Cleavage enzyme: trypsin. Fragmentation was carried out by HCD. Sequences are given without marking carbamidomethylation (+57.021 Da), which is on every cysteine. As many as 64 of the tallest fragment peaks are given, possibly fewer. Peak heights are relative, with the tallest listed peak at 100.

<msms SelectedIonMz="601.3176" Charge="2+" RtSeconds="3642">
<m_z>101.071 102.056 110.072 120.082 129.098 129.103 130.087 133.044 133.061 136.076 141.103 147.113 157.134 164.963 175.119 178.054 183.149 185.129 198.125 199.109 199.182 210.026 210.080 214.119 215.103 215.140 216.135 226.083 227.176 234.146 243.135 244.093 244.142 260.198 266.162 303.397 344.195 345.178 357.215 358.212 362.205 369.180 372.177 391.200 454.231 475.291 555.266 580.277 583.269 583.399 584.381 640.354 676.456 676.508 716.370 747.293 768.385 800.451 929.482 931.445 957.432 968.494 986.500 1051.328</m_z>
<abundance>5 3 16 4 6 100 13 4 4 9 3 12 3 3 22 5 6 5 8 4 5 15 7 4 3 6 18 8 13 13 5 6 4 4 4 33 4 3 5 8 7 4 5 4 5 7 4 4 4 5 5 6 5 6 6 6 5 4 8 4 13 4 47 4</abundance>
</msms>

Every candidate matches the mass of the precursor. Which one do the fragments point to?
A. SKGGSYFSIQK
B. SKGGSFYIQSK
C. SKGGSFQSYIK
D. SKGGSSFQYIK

Option B, SKGGSFYIQSK. In terms of matched b and y ions, the counts are 6 for A, 8 for B, 5 for C and 5 for D.

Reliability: 99%
Marked peaks: [(101.071, "Q immonium"), (120.082, "F immonium"), (129.103, "y1-H2O"), (130.087, "y1-NH3"), (136.076, "Y immonium"), (147.113, "y1"), (198.125, "b2-H2O"), (199.109, "b2-NH3"), (216.135, "b2"), (234.146, "y2"), (344.195, "y3-H2O"), (345.178, "y3-NH3"), (362.205, "y3"), (475.291, "y4"), (929.482, "y8"), (968.494, "b9"), (986.500, "y9")]